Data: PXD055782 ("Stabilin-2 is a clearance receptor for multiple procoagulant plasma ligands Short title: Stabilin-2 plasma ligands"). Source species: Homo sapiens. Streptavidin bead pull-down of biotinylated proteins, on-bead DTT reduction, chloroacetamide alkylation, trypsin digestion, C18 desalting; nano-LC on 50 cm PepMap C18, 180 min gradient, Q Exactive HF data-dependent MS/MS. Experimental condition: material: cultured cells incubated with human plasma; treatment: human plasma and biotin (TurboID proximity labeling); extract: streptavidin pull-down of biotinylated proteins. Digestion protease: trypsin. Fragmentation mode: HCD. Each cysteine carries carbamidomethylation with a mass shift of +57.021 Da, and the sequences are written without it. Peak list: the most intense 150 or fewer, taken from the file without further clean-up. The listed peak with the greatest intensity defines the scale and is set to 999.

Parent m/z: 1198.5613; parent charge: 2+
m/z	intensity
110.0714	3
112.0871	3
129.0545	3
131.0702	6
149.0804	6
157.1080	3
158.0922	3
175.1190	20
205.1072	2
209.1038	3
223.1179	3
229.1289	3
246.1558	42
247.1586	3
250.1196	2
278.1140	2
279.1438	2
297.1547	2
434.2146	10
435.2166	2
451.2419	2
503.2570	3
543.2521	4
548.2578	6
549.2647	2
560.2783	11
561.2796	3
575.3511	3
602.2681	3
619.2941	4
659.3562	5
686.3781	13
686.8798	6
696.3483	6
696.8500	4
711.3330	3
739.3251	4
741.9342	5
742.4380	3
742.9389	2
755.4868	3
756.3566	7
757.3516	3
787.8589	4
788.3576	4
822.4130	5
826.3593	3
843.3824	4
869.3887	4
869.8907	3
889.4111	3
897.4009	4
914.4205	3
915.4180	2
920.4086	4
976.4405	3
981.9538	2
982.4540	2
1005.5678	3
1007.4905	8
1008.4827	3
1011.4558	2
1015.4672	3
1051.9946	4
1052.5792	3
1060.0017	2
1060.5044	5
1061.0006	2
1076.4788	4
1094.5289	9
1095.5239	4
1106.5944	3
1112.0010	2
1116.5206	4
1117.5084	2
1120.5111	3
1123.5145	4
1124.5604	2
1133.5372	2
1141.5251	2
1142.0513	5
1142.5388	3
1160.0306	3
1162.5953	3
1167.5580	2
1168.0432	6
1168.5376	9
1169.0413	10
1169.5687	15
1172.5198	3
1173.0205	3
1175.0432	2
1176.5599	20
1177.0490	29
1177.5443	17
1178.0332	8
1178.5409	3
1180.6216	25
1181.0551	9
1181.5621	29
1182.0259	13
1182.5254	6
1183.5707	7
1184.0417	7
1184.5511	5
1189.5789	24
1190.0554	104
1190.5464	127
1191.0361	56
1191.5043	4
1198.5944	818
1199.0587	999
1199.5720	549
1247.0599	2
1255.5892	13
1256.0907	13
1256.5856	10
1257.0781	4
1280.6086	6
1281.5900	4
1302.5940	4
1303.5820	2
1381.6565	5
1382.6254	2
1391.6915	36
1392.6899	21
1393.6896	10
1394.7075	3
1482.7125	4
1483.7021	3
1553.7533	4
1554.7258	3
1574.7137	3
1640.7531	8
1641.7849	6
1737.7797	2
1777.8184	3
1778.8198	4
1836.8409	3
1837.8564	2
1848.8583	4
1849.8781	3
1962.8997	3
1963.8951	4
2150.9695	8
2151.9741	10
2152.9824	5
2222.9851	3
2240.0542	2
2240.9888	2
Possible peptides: {"NYRNAHSATTWSGQYVGGAEAR": "almost certain"}
Modifications: none; Elemental formula: C102H150N34O34; Monoisotopic mass: 2395.1054 Da; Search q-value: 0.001; Source protein: Streptavidin (P22629); Location: 106-127; Observed mass: 2395.108 Da; Specificity: one end was not made by the enzyme
Ion assignments: 175.12 -> y1, 246.16 -> y2, 503.26 -> y5, 560.28 -> y6, 659.36 -> y7, 822.41 -> y8, 1007.49 -> y10, 1094.53 -> y11, 1280.61 -> y12, 1381.66 -> y13, 1482.71 -> y14, 1553.75 -> y15, 1640.75 -> y16, 1777.82 -> y17, 889.41 -> y17(2+), 1848.86 -> y18, 1962.90 -> y19, 981.95 -> y19(2+), 1060.00 -> y20(2+), 1141.53 -> y21(2+), 278.11 -> b2, 434.21 -> b3, 548.26 -> b4, 619.29 -> b5, 756.36 -> b6, 843.38 -> b7, 914.42 -> b8, 1015.47 -> b9, 1116.52 -> b10, 1302.59 -> b11, 1574.71 -> b14, 787.86 -> b14(2+), 1737.78 -> b15, 869.39 -> b15(2+), 1836.84 -> b16, 1011.46 -> b19(2+), 2150.97 -> b20, 157.11 -> y1-H2O, 158.09 -> y1-NH3, 229.13 -> y2-NH3, 543.25 -> y6-NH3, 602.27 -> b5-NH3, 739.33 -> b6-NH3, 826.36 -> b7-NH3, 897.40 -> b8-NH3, 250.12 -> a2, 1190.06 -> precursor-NH3(2+), 209.10 -> int(AH), 110.07 -> imm. H, 112.09 -> imm. R-NH3, 247.16 -> y2+i, 435.22 -> b3+i, 549.26 -> b4+i, 561.28 -> y6+i, 788.36 -> b14(2+)+i, 869.89 -> b15(2+)+i, 915.42 -> b8+i, 982.45 -> y19(2+)+i, 1060.50 -> y20(2+)+i, 1061.00 -> y20(2+)+2i, 1095.52 -> y11+i, 1778.82 -> y17+i, 1837.86 -> b16+i, 1963.90 -> y19+i, 2151.97 -> b20+i, 2152.98 -> b20+2i